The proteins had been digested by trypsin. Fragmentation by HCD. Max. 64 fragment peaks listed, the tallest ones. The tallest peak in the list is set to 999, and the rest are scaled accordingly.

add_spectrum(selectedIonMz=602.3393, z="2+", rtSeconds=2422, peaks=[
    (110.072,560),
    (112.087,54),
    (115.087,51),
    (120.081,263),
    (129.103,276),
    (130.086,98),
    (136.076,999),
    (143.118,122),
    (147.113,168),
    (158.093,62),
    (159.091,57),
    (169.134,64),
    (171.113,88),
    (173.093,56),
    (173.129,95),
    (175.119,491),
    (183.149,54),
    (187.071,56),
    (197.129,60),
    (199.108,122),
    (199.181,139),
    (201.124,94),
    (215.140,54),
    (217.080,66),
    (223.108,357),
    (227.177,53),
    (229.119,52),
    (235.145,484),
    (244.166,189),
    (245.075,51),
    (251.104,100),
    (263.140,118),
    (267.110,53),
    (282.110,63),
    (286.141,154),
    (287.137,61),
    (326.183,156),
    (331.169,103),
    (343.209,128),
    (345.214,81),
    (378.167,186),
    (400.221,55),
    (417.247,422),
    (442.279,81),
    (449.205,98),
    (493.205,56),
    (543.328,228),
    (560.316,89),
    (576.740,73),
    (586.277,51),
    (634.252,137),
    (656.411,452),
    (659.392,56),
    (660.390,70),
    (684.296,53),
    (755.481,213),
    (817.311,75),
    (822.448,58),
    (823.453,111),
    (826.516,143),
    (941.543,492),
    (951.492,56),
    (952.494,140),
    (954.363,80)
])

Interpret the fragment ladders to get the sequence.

Precursor m/z = 602.3393, charge = 2+, neutral mass = 1202.664 Da.

y series from the C-terminal end, starting value H2O + H+ (19.018):
y1 175.119: +156.101 = R
y3 343.209: +168.090 = possibly A + P
y4 442.279: +99.070 = V
y5 543.328: +101.049 = T
y6 656.411: +113.083 = L/I
y7 755.481: +99.070 = V
y8 826.516: +71.035 = A
y9 941.543: +115.027 = D
From the final y ion to the whole peptide (MH+): 262.13 = possibly V + Y

b ions read from the N-terminal end; the starting point is a proton (1.007):
b2 263.140: +262.133 = possibly V + Y
b3 378.167: +115.027 = D
b4 449.205: +71.038 = A

The steps fix <262.133>DAVLTV<168.090>R, where a mass stands for residues that they leave open. L is written for L/I.

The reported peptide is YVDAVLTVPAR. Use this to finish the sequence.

YV accounts for the 262.133 gap (calc. 262.132).
PA accounts for the 168.090 gap (calc. 168.090).
Whole peptide: calculated 1202.666 Da, measured 1202.664.

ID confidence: 99%
Identified fragments: 175.119 = y1 +R, 343.209 = y3 +PA, 442.279 = y4 +V, 543.328 = y5 +T, 656.411 = y6 +L, 755.481 = y7 +V, 826.516 = y8 +A, 941.543 = y9 +D, 263.140 = b2 +YV, 378.167 = b3 +D, 449.205 = b4 +A, 158.093 = y1-17, 326.183 = y3-17, 235.145 = a2, 143.118 = internal AV-28, 169.134 = internal VP-28, 171.113 = internal AV, 173.129 = internal TV-28, 187.071 = internal DA, 197.129 = internal VP, 201.124 = internal TV, 215.140 = internal LT, 286.141 = internal VDA, 112.087 = immonium R-17, 136.076 = immonium Y